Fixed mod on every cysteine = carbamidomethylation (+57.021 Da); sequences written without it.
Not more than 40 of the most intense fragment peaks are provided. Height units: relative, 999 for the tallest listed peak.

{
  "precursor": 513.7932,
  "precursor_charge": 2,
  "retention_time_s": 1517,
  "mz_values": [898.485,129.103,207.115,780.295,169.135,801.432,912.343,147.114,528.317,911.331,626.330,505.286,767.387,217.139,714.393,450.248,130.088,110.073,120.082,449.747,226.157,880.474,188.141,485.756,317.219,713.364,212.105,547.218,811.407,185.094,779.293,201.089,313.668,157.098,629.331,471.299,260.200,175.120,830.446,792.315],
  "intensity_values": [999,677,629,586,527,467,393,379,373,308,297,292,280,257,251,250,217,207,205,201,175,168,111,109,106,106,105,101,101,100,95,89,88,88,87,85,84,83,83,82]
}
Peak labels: y1-H2O (129.103) | y1-NH3 (130.088) | y1 (147.114) | internal-PS-CO (157.098) | internal-PS (185.094) | internal-PN (212.105) | b2 (226.157) | y2 (260.200) | y8^2 (449.747) | y4 (471.299) | precursor-NH3^2 (505.286) | y5 (528.317) | y6 (714.393) | b7 (767.387) | y7 (801.432) | b8 (880.474) | y8 (898.485)
Best hit: KPSWGPNIK
Probability: 99%
Could also be: none
Chemical formula: C48H75N13O12
Mass error: +5.9 ppm
Share of listed intensity explained: 50%
Backbone bonds with an ion: 7 of 8
Protein: ERO1-like protein beta (ERO1B, Q86YB8)
Position in protein: 273-281
Protein's organism: Homo sapiens
Observed mass: 1025.572 Da
Residues whose order the peaks leave open: P6-N7

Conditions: The material is from Homo sapiens. For these spectra the fragmentation method was HCD.